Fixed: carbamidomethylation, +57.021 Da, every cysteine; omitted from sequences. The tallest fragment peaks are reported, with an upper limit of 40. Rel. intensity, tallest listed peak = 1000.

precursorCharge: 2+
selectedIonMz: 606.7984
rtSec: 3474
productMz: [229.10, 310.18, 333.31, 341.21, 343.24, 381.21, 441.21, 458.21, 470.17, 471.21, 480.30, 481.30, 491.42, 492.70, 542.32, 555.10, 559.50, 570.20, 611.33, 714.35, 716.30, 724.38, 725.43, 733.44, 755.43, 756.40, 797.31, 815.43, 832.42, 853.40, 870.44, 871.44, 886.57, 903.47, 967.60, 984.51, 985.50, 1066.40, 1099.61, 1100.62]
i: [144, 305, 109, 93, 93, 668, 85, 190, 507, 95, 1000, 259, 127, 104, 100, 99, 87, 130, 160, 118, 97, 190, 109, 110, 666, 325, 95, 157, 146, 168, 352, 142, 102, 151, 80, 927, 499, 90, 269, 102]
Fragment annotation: 310.18 [y2 +YK]; 381.21 [y3 +A]; 480.30 [y4 +V]; 755.43 [y6 +FQ]; 870.44 [y7 +D]; 984.51 [y8 +N]; 492.70 [y8++]; 1099.61 [y9 +D]; 229.10 [b2 +LD]; 343.24 [b3 +N]; 458.21 [b4 +D]; 733.44 [b6 +FQ]; 832.42 [b7 +V]; 903.47 [b8 +A]; 1066.40 [b9 +Y]; 853.40 [y7-NH3]; 441.21 [b4-NH3]; 716.30 [b6-NH3]; 815.43 [b7-NH3]; 481.30 [y4 13C]; 756.40 [y6 13C]; 871.44 [y7 13C]; 985.50 [y8 13C]; 1100.62 [y9 13C]
Best hit: LDNDFQVAYK 0.99
PTMs: none
Calculated monoisotopic mass: 1211.5823 Da
Precursor mass error: -0.0 ppm
Matched intensity: 76%
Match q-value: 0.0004
Protein match: PB1 domain-containing protein (mhp683, Q5ZZM4)
Protein positions: 206-215
Taxon: Mesomycoplasma hyopneumoniae

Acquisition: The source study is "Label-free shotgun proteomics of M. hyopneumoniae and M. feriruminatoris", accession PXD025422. The study's record names Mesomycoplasma hyopneumoniae 232 and Mycoplasma feriruminatoris. Washed cell pellets lysed in urea or SDS (FASP) buffer, reduced, alkylated, digested with Lys-C then trypsin, C18 desalted; nanoLC C18 120 min gradient on LTQ-Orbitrap Velos Pro, positive DDA top-20 CID. Sample conditions: strain: 232; material: cells; medium: Hayflick medium without glucose with 0.5% sodium pyruvate; time: 48 h growth. Cleaved with trypsin. The instrument in this experiment was LTQ Orbitrap Velos; ions were fragmented by CID. Fragment tolerance: 0.5 m/z.